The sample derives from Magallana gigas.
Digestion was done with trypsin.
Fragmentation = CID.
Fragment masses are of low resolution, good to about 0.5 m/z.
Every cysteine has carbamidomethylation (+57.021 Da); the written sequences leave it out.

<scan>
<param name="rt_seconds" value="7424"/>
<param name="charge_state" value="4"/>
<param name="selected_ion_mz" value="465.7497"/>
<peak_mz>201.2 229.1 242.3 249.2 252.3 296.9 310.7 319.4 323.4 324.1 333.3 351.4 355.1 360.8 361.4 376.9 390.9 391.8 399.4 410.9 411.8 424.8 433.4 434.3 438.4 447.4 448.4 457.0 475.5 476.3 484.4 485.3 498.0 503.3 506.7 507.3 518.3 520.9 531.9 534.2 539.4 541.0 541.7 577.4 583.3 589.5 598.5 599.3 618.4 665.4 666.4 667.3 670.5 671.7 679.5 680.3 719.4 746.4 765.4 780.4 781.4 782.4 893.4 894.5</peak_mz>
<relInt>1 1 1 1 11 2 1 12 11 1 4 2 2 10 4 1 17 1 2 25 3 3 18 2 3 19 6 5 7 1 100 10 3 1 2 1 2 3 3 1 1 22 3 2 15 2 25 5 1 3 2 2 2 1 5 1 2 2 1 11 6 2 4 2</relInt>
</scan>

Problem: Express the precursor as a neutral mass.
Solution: 1858.970 Da. Working: subtract the proton mass 1.00728 from the m/z, then multiply by 4.

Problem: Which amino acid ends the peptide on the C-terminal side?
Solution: The residue is lysine (K).

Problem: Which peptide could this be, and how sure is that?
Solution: IKEFFDIFTTDIKDK
Reliability: 0.99

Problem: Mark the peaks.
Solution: 484.4 (y(8)++); 598.5 (y(10)++); 410.9 (y(7)++); 541.0 (y(9)++); 447.4 (b(7)++); 390.9 (b(6)++); 583.3 (y(14)+++); 780.4 (b(6)); 323.4 (y(8)+++); 252.3 (y(4)++); 781.4 (b(6) isotope); 679.5 (b(11)++); 893.4 (b(7)); 333.3 (b(5)++); 665.4 (b(5)); 520.9 (b(8)++); 894.5 (b(7) isotope); 719.4 (y(6)); 666.4 (b(5) isotope)

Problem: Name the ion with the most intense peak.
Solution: m/z 484.4, ion y(8)++, the last 8 residues (FTTDIKDK), charge 2+.